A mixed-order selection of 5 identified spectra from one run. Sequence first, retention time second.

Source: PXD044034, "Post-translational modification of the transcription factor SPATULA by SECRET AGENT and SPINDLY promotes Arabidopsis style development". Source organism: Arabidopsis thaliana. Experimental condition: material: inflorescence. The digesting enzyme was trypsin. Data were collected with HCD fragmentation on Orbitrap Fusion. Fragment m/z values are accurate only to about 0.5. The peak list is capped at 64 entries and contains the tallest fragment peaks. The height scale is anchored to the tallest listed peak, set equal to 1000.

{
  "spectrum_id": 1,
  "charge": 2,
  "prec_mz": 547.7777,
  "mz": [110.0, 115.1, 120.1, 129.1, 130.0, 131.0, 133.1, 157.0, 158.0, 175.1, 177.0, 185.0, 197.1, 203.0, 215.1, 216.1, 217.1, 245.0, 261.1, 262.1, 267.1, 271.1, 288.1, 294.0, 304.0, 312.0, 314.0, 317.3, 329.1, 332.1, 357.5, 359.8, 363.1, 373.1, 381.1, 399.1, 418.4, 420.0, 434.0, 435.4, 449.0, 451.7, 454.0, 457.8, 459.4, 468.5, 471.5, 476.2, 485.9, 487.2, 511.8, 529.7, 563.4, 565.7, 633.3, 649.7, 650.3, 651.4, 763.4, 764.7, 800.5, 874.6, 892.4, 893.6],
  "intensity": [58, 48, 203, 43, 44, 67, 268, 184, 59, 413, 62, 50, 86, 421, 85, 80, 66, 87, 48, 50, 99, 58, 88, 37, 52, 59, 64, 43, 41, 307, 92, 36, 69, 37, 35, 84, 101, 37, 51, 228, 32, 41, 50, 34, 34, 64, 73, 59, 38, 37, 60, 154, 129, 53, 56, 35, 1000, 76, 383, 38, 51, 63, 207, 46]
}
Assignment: SDEISQFLR, probability 0.99
Assigned peaks: y2 288.1, y3 435.4, y4 563.4, y5 650.3, y6 763.4, y7 892.4, b2 203.0, b3 332.1, y1-H2O 157.0, y5-NH3 633.3, b2-H2O 185.0, b3-H2O 314.0, a3 304.0, y1 or a2 175.1, Imm-F 120.1, y5 iso1 651.4
RT: 61.6 min

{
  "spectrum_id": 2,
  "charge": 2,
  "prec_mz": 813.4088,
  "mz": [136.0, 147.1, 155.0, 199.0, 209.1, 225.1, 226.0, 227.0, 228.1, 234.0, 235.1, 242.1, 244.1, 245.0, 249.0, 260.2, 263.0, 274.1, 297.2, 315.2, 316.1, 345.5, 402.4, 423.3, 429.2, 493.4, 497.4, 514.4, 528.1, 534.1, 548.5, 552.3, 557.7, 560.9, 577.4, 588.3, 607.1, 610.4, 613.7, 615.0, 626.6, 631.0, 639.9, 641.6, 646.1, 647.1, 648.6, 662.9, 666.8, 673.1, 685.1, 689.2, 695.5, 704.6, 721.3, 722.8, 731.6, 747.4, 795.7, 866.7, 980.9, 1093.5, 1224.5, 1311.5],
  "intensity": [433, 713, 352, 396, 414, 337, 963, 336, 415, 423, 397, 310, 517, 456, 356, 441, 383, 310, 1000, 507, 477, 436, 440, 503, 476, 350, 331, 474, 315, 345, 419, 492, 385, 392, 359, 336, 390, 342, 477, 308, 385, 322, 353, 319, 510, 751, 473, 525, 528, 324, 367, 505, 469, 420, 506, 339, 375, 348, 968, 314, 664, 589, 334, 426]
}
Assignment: DKASMLDEAIEYLK, probability 0.99
Assigned peaks: y1 147.1, y2 260.2, y3 423.3, y4 552.3, y9 1093.5, y10 1224.5, y11 1311.5, b2 244.1, b3 315.2, b4 402.4, b3-H2O 297.2, Imm-Y 136.0
RT: 74.8 min

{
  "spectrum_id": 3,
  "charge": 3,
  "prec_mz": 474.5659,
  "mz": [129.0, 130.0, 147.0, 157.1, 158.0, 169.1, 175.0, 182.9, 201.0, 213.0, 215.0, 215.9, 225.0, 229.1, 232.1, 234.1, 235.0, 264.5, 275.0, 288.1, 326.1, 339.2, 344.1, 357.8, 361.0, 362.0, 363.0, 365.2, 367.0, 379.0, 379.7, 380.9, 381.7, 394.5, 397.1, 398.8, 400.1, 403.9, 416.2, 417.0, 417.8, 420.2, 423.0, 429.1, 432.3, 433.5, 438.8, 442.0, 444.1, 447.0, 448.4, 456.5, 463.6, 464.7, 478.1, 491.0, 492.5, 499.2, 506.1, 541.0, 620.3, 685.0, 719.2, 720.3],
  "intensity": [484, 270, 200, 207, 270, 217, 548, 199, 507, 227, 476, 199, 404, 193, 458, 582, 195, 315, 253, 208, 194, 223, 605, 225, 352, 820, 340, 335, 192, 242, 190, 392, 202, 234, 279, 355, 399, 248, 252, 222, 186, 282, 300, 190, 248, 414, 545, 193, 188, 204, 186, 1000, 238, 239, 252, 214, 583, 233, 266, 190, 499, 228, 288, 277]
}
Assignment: SHHPPSDSVLMSK, probability 0.99
Assigned peaks: y1 147.0, y2 234.1, y3 365.2, y4 478.1, y11(3+) 400.1, b2 225.0, b3 362.0, b7(2+) 379.7, y1-H2O 129.0
RT: 36.2 min

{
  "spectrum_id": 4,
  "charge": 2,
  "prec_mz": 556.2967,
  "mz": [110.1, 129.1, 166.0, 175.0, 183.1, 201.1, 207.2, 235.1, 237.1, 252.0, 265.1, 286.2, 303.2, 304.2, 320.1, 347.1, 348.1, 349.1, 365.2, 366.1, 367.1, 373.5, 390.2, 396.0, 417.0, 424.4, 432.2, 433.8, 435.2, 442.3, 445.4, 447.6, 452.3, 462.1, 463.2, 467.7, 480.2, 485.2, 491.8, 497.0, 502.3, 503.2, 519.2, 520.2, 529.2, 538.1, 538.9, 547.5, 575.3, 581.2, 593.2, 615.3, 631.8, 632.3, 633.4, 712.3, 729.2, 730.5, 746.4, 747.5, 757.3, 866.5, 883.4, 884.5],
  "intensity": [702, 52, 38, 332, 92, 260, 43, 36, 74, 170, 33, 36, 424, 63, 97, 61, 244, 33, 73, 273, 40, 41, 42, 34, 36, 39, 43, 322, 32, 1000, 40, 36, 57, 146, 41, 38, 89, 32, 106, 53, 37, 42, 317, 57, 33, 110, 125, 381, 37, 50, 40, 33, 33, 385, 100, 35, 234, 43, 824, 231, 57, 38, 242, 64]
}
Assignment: EVHNLSEKR, probability 0.99
Assigned peaks: y1 175.0, y2 303.2, y3 432.2, y4 519.2, y5 632.3, y6 746.4, y7 883.4, y7(2+) 442.3, y8(2+) 491.8, b3 366.1, b4 480.2, b5 593.2, y2-NH3 286.2, y4-NH3 502.3, y5-NH3 615.3, b3-H2O 348.1, b4-H2O 462.1, b5-H2O 575.3, a2 201.1, p-H2O(2+) 547.5, Imm-H 110.1, b3 iso1 367.1, y4 iso1 520.2, y5 iso1 633.4, y6 iso1 747.5, y7 iso1 884.5
RT: 27.5 min

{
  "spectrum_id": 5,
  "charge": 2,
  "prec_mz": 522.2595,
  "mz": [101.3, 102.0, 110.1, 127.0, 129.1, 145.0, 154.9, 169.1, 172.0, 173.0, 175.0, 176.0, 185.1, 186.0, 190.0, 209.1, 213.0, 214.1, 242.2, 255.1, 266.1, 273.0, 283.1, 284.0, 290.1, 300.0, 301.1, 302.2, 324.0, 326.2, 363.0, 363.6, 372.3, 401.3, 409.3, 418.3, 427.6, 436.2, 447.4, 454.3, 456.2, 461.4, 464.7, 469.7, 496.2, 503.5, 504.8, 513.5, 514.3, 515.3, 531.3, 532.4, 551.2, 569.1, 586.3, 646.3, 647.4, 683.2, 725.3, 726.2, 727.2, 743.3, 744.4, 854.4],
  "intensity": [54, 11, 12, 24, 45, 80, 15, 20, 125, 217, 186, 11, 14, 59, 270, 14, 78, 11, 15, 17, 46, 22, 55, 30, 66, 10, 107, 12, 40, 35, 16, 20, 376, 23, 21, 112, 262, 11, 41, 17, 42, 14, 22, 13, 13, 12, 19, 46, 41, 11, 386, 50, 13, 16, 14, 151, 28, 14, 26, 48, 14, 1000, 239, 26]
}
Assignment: DGQPDLKDR, probability 0.99
Assigned peaks: y1 175.0, y2 290.1, y3 418.3, y4 531.3, y4(2+) 266.1, y5 646.3, y6 743.3, y6(2+) 372.3, y8(2+) 464.7, b2 173.0, b3 301.1, y3-NH3 401.3, y6-H2O 725.3, y7-NH3 854.4, b3-H2O 283.1, a2 145.0, y4 iso1 532.4, y5 iso1 647.4, y6 iso1 744.4
RT: 28.0 min